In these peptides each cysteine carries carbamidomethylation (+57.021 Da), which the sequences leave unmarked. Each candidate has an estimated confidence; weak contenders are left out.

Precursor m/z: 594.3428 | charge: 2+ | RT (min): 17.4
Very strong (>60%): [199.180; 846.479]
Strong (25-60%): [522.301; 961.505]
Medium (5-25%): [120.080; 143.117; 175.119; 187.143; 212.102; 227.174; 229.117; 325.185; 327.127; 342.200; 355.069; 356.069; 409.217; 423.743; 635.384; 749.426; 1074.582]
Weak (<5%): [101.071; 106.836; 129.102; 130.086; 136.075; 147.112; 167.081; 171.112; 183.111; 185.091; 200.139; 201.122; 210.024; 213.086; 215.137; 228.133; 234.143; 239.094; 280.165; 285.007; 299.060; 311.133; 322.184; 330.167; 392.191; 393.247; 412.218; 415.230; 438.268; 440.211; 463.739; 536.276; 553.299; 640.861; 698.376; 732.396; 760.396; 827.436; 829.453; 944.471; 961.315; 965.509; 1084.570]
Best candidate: LLDPNIISFR, firm
PTMs: none; Precursor error: +0.0 ppm; Matched intensity: 83%; Bonds covered: 9 of 9; Protein match: Peptidase S49 domain-containing protein (DDB_G0278333, Q54YA6); Location: 82-91; Species: Dictyostelium discoideum; Observed mass: 1186.671 Da; Stretches of unproven order: none
Labelled peaks:
ion	m/z
imm(F)	120.080
y1	175.119
int(IS-H2O)	183.111
int(DP-CO)	185.091
a2	199.180
int(NI-CO)	200.139
int(IS)	201.122
int(PN)	212.102
int(DP)	213.086
b2	227.174
int(NI)	228.133
int(LD)	229.117
y2	322.184
int(PNI)	325.185
int(DPN)	327.127
b3	342.200
y3-NH3	392.191
y3	409.217
y7-NH3++	415.230
y7++	423.743
int(PNII)	438.268
int(LDPN)	440.211
y4	522.301
b5	553.299
y5	635.384
y6-NH3	732.396
y6	749.426
y7-NH3	829.453
y7	846.479
y8-NH3	944.471
y8	961.505
y9	1074.582

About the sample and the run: Species listed for the study: Dictyostelium discoideum and Salmonella enterica subsp. enterica serovar Typhimurium str. 14028S. The sample: fraction: gel slice 5. The enzyme used for digestion was trypsin. Data were collected with HCD fragmentation on Q Exactive.